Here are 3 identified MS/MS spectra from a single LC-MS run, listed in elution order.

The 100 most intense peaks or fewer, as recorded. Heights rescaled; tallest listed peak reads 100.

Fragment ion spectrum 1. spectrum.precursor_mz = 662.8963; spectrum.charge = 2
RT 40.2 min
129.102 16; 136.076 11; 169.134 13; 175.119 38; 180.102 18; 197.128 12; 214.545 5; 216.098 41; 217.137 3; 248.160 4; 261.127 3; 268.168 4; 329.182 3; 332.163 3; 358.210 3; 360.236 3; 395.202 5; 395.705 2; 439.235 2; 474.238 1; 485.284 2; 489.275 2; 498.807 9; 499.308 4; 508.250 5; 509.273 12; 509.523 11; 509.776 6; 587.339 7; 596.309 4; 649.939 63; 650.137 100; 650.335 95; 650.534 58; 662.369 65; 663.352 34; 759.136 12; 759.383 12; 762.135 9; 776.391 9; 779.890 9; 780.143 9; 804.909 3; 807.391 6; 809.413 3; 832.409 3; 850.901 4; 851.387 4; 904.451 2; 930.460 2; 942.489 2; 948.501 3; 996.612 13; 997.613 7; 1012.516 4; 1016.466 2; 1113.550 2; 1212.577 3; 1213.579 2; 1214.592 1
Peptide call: SQLPIAKPLETK, 90%
Theoretical neutral mass: 1323.7762 Da; Residues whose order the peaks leave open: S1-Q2, P4-K7, P8-E10, T11-K12
Fragment ions: 248.160 is y2 | 587.339 is y5 | 996.612 is y9 | 498.807 is y9²⁺ | 216.098 is b2 | 329.182 is b3 | 129.102 is y1-H2O | 499.308 is y9²⁺ 13C | 997.613 is y9 13C

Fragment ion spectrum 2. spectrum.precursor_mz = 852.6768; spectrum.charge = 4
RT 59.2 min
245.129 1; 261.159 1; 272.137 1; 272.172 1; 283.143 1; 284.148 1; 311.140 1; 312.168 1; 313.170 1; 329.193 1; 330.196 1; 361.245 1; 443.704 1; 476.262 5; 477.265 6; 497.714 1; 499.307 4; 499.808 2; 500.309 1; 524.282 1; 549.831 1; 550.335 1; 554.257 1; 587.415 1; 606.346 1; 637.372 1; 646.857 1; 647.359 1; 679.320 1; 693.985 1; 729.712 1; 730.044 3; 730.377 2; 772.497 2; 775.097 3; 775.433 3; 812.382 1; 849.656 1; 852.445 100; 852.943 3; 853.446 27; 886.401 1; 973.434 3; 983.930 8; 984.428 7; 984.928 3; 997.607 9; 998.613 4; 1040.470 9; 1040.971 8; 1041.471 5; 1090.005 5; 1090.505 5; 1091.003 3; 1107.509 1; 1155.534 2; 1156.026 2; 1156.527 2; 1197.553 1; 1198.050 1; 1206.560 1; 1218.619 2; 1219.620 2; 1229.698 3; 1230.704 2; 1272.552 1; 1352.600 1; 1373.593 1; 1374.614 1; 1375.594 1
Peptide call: RDQATENASPSDTPHSSANLVMTPQGQLLTLK, 90%
Theoretical neutral mass: 3406.6787 Da; Residues whose order the peaks leave open: R1-D2, Q3-A8, P10-D12, P14-N19, P24-Q25, G26-Q27, T30-K32
Fragment ions: 361.245 is y3 | 587.415 is y5 | 772.497 is y7 | 997.607 is y9 | 499.307 is y9²⁺ | 549.831 is y10²⁺ | 1229.698 is y11 | 272.137 is b2 | 886.401 is b8 | 443.704 is b8²⁺ | 973.434 is b9 | 1272.552 is b12 | 1373.593 is b13 | 983.930 is b19²⁺ | 1040.470 is b20²⁺ | 693.985 is b20³⁺ | 1090.005 is b21²⁺ | 1155.534 is b22²⁺ | 606.346 is y11-H2O²⁺ | 283.143 is PQG internal | 524.282 is PQGQL internal | 637.372 is PQGQLL internal | 284.148 is PQG internal 13C | 499.808 is y9²⁺ 13C | 500.309 is y9²⁺ 13C2 | 550.335 is y10²⁺ 13C | 984.428 is b19²⁺ 13C | 984.928 is b19²⁺ 13C2 | 998.613 is y9 13C | 1040.971 is b20²⁺ 13C | 1041.471 is b20²⁺ 13C2 | 1090.505 is b21²⁺ 13C | 1091.003 is b21²⁺ 13C2 | 1156.026 is b22²⁺ 13C | 1156.527 is b22²⁺ 13C2 | 1230.704 is y11 13C

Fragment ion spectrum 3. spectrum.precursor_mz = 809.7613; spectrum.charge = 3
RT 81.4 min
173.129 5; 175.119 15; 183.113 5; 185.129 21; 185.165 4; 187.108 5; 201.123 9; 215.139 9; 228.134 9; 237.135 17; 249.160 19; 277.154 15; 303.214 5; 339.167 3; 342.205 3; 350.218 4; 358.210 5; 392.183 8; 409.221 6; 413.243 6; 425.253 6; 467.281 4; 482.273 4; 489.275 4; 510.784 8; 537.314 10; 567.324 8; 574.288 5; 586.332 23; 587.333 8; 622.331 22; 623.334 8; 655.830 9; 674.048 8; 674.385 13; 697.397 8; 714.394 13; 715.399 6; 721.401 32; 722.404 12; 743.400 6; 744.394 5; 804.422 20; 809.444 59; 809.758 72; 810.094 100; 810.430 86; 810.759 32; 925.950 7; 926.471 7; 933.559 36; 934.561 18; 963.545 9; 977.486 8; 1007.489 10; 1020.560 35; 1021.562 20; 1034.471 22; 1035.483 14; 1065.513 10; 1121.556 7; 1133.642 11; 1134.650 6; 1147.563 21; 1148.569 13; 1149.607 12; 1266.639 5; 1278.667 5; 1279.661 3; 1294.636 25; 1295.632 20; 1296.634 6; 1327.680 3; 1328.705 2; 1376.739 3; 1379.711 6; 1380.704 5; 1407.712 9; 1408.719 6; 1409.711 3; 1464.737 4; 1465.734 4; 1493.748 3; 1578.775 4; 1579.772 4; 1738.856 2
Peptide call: YEDLRLEDLFIGNKVNVFSR, 99%
Theoretical neutral mass: 2426.2594 Da; Residues whose order the peaks leave open: Y1-D3, L4-R5, L6-D8, N16-V17, F18-S19
Fragment ions: 175.119 is y1 | 409.221 is y3 | 622.331 is y5 | 721.401 is y6 | 425.253 is y7²⁺ | 963.545 is y8 | 482.273 is y8²⁺ | 1020.560 is y9 | 510.784 is y9²⁺ | 1133.642 is y10 | 567.324 is y10²⁺ | 697.397 is y12²⁺ | 674.048 is y17³⁺ | 339.167 is b5²⁺ | 1034.471 is b8 | 1147.563 is b9 | 574.288 is b9²⁺ | 1294.636 is b10 | 1407.712 is b11 | 1464.737 is b12 | 1578.775 is b13 | 1266.639 is a10 | 809.758 is precursor³⁺ | 489.275 is DLFI internal | 623.334 is y5 13C | 674.385 is y17³⁺ 13C | 722.404 is y6 13C | 810.094 is precursor³⁺ 13C | 810.430 is precursor³⁺ 13C2 | 810.759 is precursor³⁺ 13C3 | 1021.562 is y9 13C | 1035.483 is b8 13C | 1134.650 is y10 13C | 1148.569 is b9 13C | 1295.632 is b10 13C | 1296.634 is b10 13C2 | 1408.719 is b11 13C | 1409.711 is b11 13C2 | 1465.734 is b12 13C | 1579.772 is b13 13C

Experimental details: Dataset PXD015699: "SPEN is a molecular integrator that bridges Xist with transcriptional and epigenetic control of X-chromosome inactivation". Species: Mus musculus. The study asks how the Xist-binding protein SPEN mediates gene silencing during X-chromosome loss of activity in mouse embryos and embryonic stem cells. Proteomics after GFP-trap pull-down from nuclear extracts was used to identify protein partners of SPEN's SPOC domain. Sample details: material: nuclear extract; extract: GFP-trap immunoprecipitate. Protein cleavage by trypsin. Fragment spectra were generated by HCD and measured on Q Exactive HF-X.